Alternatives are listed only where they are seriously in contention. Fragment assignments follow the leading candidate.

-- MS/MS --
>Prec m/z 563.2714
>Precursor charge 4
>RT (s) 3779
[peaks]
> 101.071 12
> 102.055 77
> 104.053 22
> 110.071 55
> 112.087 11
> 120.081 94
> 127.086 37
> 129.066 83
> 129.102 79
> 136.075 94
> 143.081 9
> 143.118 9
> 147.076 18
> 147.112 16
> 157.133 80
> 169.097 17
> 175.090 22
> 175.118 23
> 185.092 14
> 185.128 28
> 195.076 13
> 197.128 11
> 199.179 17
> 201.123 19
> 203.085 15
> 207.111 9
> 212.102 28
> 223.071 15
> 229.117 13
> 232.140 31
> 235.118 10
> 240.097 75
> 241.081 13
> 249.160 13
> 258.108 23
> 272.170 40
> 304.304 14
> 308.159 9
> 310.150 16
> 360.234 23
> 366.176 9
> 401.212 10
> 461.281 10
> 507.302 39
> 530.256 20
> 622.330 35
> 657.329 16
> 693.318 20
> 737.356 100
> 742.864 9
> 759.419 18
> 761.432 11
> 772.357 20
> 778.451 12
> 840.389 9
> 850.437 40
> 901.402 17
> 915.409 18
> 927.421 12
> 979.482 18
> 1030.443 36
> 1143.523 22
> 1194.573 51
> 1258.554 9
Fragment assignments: 101.071 [immonium Q]; 102.055 [a1]; 112.087 [immonium R-NH3]; 120.081 [immonium F]; 175.118 [y1]; 232.140 [y2]; 240.097 [b2-H2O]; 241.081 [b2-NH3]; 258.108 [b2]; 360.234 [y3]; 507.302 [y4]; 622.330 [y5]; 737.356 [y6]; 850.437 [y7]; 979.482 [y8]
Likeliest peptide: EQLDSGRIGADEEIDDFKGR
ID confidence: 0.90
Mods: none | Elemental formula: C93H148N28O37 | Calculated mass: 2249.0560 Da | Precursor error: +0.2 ppm | Explained intensity: 35% | Bond coverage: 9 of 19 | Source protein: Peptidyl-prolyl cis-trans isomerase-like 4 (PPIL4, Q8WUA2) | Location: 184-203 | Measured neutral mass: 2249.056 Da | Order not fixed by the main ion series: E1-Q2, L3-E12
Probably mixed in: ALATHPGISFYEEPR/3 at m/z 563.29, with 185.128 [b2]; 272.170 [y2]; 401.212 [y3]; 530.256 [y4]; 693.318 [y5]; 761.432 [b8]; 840.389 [y6]; 927.421 [y7]; 1194.573 [y10]

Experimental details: The analysed material came from Homo sapiens. Recorded for this sample: strain: HEK293T; material: cells, streptavidin pull-down of biotinylated proteins; treatment: biotin; dose: 500 µM biotin; time: 3 h biotin labelling; medium: DMEM with 10% fetal bovine serum. The enzyme used for digestion was trypsin. Which instrument and fragmentation? LTQ Orbitrap Velos and HCD.